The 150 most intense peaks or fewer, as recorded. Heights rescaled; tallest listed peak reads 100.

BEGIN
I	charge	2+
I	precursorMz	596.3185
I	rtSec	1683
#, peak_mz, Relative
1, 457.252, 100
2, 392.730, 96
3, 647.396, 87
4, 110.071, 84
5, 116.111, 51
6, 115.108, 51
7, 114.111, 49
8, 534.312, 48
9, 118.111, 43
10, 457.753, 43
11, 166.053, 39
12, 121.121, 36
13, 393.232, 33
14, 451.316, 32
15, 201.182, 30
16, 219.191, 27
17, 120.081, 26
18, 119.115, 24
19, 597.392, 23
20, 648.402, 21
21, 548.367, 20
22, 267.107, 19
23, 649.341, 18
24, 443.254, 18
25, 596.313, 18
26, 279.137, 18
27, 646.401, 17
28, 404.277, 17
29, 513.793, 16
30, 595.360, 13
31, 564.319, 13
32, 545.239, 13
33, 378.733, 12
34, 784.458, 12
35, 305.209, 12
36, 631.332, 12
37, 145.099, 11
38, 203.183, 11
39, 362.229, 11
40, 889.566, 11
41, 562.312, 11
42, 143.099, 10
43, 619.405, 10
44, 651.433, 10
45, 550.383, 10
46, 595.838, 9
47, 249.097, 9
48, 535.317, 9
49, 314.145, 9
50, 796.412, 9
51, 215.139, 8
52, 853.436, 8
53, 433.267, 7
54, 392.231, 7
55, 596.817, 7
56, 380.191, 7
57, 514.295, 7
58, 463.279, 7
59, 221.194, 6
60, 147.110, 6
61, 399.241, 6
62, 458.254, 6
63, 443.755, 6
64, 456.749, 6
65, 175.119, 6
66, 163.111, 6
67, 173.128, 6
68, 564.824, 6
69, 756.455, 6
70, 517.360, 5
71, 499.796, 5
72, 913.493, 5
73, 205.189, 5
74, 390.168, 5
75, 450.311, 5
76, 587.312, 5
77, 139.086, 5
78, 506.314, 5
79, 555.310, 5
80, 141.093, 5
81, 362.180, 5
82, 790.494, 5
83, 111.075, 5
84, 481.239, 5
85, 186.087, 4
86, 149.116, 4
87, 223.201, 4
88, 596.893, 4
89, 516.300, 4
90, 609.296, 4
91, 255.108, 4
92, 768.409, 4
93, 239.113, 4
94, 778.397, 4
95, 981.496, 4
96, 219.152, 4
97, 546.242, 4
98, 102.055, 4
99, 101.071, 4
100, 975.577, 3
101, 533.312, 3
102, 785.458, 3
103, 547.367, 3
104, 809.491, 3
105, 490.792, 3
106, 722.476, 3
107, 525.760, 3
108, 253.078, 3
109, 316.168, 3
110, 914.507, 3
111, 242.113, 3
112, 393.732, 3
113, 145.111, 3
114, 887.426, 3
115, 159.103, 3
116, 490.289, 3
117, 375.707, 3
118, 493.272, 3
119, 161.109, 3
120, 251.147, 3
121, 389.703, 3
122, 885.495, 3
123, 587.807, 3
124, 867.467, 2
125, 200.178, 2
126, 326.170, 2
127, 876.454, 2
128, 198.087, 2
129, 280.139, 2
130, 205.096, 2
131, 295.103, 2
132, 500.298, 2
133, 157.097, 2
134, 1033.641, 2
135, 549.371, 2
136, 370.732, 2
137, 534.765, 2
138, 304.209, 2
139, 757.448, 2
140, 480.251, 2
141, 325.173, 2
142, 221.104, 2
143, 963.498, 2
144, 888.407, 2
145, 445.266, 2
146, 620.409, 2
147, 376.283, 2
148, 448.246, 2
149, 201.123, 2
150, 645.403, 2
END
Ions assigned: 166.053 y1 +M(ox), 279.137 y2 +L, 545.239 y4 +HE, 362.229 b1 +(itraq8)-G, 463.279 b2 +T, 534.312 b3 +A, 647.396 b4 +I, 784.458 b5 +H, 392.730 b5++, 913.493 b6 +E, 457.252 b6++, 513.793 b7++ +L, 215.139 y2-CH4SO, 390.168 y3-H2O, 481.239 y4-CH4SO, 445.266 b2-H2O, 516.300 b3-H2O, 448.246 b6-H2O++, 506.314 a3, 619.405 a4, 756.455 a5, 564.319 p-CH4SO++, 587.312 p-H2O++, 596.313 p++, 239.113 int. HE-CO, 249.097 int. HE-H2O, 251.147 int. IH, 267.107 int. HE, 362.180 int. IHE-H2O, 380.191 int. IHE, 493.272 int. IHEL, 102.055 imm. E, 110.071 imm. H, 305.209 tag ion, 114.111 tag reporter, 115.108 tag reporter, 116.111 tag reporter, 118.111 tag reporter, 119.115 tag reporter, 121.121 tag reporter, 111.075 imm. H M+1, 280.139 y2 M+1, 393.232 b5++ M+1, 393.732 b5++ M+2, 457.753 b6++ M+1, 458.254 b6++ M+2, 514.295 b7++ M+1, 535.317 b3 M+1, 546.242 y4 M+1, 564.824 p-CH4SO++ M+1, 596.817 p++ M+1, 620.409 a4 M+1, 648.402 b4 M+1, 785.458 b5 M+1
Interpretation: (itraq8)-GTAIHELM(ox) (0.99)
Modifications: an iTRAQ 8-plex tag on the N-terminus and oxidation on M8; Theoretical neutral mass: 1190.6272 Da; Intensity explained: 63%; Backbone bonds with an ion: 7 of 7; Source protein: Metalloendopeptidase (C7M84_020532, A0A3R7QAF3); Residues: 147-154; Neutral mass: 1190.622 Da; Order not shown by the fragments: none

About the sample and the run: The sample originates from Penaeus vannamei. Sample details: material: hepatopancreas; treatment: white spot syndrome virus infection; time: 12 h post infection. The peptides result from digestion with trypsin. Which instrument? Q Exactive HF.